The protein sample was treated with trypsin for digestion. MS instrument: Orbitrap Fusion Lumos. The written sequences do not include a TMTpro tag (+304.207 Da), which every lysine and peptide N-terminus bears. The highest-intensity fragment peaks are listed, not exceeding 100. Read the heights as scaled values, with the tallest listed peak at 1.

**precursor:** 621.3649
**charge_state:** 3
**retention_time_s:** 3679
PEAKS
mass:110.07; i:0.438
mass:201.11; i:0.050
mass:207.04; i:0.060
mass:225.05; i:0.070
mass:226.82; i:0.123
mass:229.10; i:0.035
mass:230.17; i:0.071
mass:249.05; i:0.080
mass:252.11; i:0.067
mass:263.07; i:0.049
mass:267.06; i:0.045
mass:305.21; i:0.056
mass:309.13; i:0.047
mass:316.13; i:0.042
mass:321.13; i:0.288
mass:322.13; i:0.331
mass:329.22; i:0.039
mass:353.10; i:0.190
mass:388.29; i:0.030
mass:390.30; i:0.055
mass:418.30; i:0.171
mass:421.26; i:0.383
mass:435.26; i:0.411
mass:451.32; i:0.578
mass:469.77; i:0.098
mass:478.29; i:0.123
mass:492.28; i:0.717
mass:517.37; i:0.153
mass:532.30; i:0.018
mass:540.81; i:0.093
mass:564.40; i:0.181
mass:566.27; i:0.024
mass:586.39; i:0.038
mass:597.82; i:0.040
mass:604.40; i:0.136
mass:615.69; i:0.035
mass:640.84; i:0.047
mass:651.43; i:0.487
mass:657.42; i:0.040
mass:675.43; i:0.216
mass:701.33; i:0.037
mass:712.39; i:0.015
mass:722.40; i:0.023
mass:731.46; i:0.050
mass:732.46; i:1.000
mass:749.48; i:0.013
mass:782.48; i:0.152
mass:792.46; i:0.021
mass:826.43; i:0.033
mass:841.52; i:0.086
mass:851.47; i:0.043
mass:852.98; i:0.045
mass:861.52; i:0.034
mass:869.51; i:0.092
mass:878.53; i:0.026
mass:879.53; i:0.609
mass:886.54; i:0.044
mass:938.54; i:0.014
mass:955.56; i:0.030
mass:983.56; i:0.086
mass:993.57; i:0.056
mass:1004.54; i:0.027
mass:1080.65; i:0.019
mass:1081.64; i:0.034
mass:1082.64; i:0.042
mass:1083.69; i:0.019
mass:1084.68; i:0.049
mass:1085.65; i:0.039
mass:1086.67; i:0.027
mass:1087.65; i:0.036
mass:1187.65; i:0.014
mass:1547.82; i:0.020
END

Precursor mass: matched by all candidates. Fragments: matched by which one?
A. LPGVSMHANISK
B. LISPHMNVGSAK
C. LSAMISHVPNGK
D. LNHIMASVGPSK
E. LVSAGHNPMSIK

Option: E; peptide: LVSAGHNPMSIK.

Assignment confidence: 99%
Annotation: immonium H at 110.07, int. PM-CO at 201.11, int. PM at 229.10, int. HN at 252.11, tag ion at 305.21, int. GHN at 309.13, int. PMS at 316.13, a1 at 390.30, b1 at 418.30, b6++ at 435.26, y1 at 451.32, b7++ at 492.28, b2 at 517.37, b8-NH3++ at 532.30, b8++ at 540.81, y2 at 564.40, b3-H2O at 586.39, b9-NH3++ at 597.82, b3 at 604.40, precursor-NH3+++ at 615.69, b10-H2O++ at 640.84, y3 at 651.43, b4-H2O at 657.42, b4 at 675.43, b5 at 732.46, y4 at 782.48, a6 at 841.52, y5-H2O at 861.52, b6 at 869.51, y5 at 879.53, b7 at 983.56, y6 at 993.57, y8 at 1187.65